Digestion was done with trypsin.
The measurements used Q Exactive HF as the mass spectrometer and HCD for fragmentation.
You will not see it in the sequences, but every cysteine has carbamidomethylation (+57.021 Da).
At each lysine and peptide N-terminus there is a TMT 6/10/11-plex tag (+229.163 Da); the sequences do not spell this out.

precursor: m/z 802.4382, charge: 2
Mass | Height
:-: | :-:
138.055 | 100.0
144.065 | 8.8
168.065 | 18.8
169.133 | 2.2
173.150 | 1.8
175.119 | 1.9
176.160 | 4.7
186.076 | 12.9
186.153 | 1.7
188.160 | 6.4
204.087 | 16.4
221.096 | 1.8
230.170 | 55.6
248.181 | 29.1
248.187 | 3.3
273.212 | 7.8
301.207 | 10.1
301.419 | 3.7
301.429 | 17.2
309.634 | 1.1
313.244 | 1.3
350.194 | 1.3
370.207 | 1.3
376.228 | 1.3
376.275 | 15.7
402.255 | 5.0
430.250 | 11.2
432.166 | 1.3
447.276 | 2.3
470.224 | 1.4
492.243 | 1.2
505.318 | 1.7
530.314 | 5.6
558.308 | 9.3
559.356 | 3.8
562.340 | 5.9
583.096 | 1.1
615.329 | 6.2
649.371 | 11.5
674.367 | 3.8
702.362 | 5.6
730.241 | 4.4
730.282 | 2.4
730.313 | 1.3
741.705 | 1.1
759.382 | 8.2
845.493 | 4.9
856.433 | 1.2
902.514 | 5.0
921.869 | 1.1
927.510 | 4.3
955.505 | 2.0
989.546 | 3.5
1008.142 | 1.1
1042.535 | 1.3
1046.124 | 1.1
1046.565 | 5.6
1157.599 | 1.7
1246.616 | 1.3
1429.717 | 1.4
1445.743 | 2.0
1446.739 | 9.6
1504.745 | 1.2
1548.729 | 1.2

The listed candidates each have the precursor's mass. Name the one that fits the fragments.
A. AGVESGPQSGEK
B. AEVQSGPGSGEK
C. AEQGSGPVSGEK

Select C (AEQGSGPVSGEK).

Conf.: secure, 99%
Fragment assignments:
intact tag: 230.170
a1: 273.212
b1: 301.207
y1: 376.275
a2: 402.255
b2: 430.250
internal PVSGE: 470.224
y2: 505.318
a3: 530.314
b3: 558.308
y3: 562.340
b4: 615.329
y4: 649.371
a5: 674.367
b5: 702.362
b6: 759.382
y6: 845.493
b7: 856.433
y7: 902.514
a8: 927.510
b8: 955.505
y8: 989.546
b9: 1042.535
y9: 1046.565
y10-17: 1157.599